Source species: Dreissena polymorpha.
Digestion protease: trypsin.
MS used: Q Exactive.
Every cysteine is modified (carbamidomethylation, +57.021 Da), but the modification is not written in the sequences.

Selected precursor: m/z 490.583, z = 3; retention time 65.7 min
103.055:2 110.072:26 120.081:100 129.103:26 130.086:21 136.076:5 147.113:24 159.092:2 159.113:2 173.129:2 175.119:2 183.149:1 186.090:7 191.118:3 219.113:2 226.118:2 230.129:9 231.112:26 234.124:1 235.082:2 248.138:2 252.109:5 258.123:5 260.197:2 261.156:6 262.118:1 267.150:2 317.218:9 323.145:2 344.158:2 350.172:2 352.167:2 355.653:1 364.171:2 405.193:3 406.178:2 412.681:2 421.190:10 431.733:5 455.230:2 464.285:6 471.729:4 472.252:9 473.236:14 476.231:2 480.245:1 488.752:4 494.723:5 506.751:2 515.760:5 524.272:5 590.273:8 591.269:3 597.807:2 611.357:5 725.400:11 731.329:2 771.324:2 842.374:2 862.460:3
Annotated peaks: 110.07 [immonium H], 120.08 [immonium F], 129.10 [y1-H2O], 130.09 [y1-NH3], 147.11 [y1], 159.11 [y3++], 191.12 [internal-FA-CO], 219.11 [internal-FA], 234.12 [internal-NF-CO], 248.14 [a2], 252.11 [internal-NH], 258.12 [b2-H2O], 260.20 [y2], 262.12 [internal-NF], 317.22 [y3], 323.15 [internal-ANH], 352.17 [internal-FFG], 364.17 [b6-H2O++], 405.19 [b3-H2O], 406.18 [b3-NH3], 421.19 [b7-H2O++], 431.73 [y7++], 464.29 [y4], 476.23 [b4-H2O], 480.25 [y8-NH3++], 488.75 [y8++], 494.72 [b8-H2O++], 515.76 [y9-NH3++], 524.27 [y9++], 590.27 [b5-H2O], 597.81 [y10++], 611.36 [y5], 725.40 [y6], 862.46 [y7]
Leading candidate: QFFANHNFFGLK
Confidence in the match: 99%
Modified residues: none; Chemical formula: C72H96N18O16; Calculated mass: 1468.7252 Da; Bond coverage: 10 of 11; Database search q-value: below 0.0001; Protein's organism: Dreissena polymorpha; Measured neutral mass: 1468.727 Da; Stretches of unproven order: Q1-F2